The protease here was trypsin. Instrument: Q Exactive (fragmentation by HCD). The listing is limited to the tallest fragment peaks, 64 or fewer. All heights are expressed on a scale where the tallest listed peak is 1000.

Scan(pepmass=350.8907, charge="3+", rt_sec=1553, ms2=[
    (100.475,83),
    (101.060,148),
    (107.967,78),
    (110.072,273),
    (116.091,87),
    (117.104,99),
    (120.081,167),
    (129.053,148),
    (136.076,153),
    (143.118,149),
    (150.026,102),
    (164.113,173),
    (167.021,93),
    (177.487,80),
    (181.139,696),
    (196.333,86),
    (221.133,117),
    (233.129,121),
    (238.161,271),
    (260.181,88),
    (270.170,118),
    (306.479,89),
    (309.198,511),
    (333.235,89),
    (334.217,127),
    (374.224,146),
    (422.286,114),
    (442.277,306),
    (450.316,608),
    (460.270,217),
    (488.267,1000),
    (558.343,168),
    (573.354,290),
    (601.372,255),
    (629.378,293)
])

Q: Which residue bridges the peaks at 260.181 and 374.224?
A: A gap of 114.043 fits asparagine (N), residue mass 114.043.

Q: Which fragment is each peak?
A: 488.267: b4; 181.139: y1; 450.316: y4; 238.161: y2; 460.270: a4; 164.113: y1-NH3; 374.224: b3; 334.217: y3-NH3; 221.133: y2-NH3; 333.235: y3-H2O; 260.181: b2

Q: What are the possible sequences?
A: R(+6)PNNLVIGR(+6)
Chance of being right: 0.99

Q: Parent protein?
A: Ribosome production factor 2 homolog (RPF2, Q9H7B2), residues 99 to 107.

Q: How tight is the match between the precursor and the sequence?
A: Calc. m/z 350.8905, error +0.6 ppm.

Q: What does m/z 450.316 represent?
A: You are looking at y4 at m/z 450.316, which corresponds to the last 4 residues (VIGR), charge 1+.